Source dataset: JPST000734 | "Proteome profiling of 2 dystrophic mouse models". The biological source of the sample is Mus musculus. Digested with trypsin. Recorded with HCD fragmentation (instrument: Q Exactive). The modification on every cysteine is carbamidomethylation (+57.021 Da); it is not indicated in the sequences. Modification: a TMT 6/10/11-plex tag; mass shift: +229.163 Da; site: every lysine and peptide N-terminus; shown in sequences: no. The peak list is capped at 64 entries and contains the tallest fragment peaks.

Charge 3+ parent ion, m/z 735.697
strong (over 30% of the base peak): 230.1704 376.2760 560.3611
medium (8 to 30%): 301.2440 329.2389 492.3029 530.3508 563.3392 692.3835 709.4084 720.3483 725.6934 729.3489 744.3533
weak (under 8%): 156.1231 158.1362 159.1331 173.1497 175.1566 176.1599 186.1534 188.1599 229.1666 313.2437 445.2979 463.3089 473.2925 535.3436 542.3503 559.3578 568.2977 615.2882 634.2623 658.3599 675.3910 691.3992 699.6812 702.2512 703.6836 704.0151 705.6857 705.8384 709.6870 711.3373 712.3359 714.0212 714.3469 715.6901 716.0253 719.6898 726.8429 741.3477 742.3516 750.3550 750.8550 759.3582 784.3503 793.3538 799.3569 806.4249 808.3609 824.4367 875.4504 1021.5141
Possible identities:
* VYAENSAGLSSPSDPSK, carrying a calcium ion in place of two protons (+37.947 Da) at an undetermined site (prob. 90%)
Protein match: Titin (Ttn, A2ASS6)
Position in protein: 29620-29636
Species: Mus musculus
Precursor neutral mass: 2204.069 Da
Annotated peaks: cleaved tag at 230.1704, a1 at 301.2440, b1 at 329.2389, y1 at 376.2760, y2-H2O at 445.2979, y2 at 463.3089, b2 at 492.3029, a3 at 535.3436, y3-H2O at 542.3503, y3 at 560.3611, b3 at 563.3392, b4 at 692.3835, b5 at 806.4249, b6-H2O at 875.4504, b8 at 1021.5141